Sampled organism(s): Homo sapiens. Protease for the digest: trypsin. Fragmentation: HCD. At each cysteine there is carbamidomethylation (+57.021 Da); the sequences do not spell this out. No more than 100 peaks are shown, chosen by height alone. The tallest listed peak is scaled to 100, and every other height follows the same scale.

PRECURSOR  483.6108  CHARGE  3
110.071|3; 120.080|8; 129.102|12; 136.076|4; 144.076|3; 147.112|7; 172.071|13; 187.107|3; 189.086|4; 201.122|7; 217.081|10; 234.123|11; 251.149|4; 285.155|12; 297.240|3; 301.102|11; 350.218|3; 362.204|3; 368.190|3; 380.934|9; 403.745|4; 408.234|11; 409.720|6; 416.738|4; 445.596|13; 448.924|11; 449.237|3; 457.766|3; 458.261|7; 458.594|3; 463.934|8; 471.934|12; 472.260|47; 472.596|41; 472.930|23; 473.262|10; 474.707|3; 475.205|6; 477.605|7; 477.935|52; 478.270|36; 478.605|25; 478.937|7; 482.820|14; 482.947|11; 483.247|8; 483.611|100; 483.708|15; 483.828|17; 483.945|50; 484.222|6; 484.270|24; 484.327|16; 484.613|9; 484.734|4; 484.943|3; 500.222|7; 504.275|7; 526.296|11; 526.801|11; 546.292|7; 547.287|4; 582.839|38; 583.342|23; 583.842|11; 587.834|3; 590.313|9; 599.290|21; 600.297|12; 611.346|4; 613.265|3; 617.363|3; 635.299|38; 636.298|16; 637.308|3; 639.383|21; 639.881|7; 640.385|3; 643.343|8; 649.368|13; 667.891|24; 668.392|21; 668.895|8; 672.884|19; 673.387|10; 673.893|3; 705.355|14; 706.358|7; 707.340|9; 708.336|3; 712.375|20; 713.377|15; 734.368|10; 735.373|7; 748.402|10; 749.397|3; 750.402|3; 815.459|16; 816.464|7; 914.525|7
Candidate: NGLIHVPKDLSQK
Confidence: 99%
Chemical formula: C64H109N19O19
Share of listed intensity explained: 48%
Cleavages seen: 10 of 12
Taxon: Homo sapiens
Precursor neutral mass: 1447.811 Da
Peak labels: 110.071 = imm(H), 129.102 = y(1)-H2O, 144.076 = a(2), 147.112 = y(1), 172.071 = b(2), 285.155 = b(3), 350.218 = int(IHV), 362.204 = y(3), 408.234 = y(7)++, 445.596 = y(12)+++, 457.766 = y(8)++, 458.261 = y(4)-NH3, 477.605 = prec-H2O+++, 477.935 = prec-NH3+++, 478.270 = prec-NH3+++ M+1, 478.605 = prec-NH3+++ M+2, 478.937 = prec-NH3+++ M+3, 483.611 = prec+++, 483.945 = prec+++ M+1, 526.296 = y(9)++, 526.801 = y(9)++ M+1, 582.839 = y(10)++, 583.342 = y(10)++ M+1, 583.842 = y(10)++ M+2, 587.834 = b(11)++, 590.313 = y(5), 639.383 = y(11)++, 639.881 = y(11)++ M+1, 640.385 = y(11)++ M+2, 643.343 = b(12)-NH3++, 667.891 = y(12)++, 668.392 = y(12)++ M+1, 668.895 = y(12)++ M+2, 815.459 = y(7), 816.464 = y(7) M+1, 914.525 = y(8)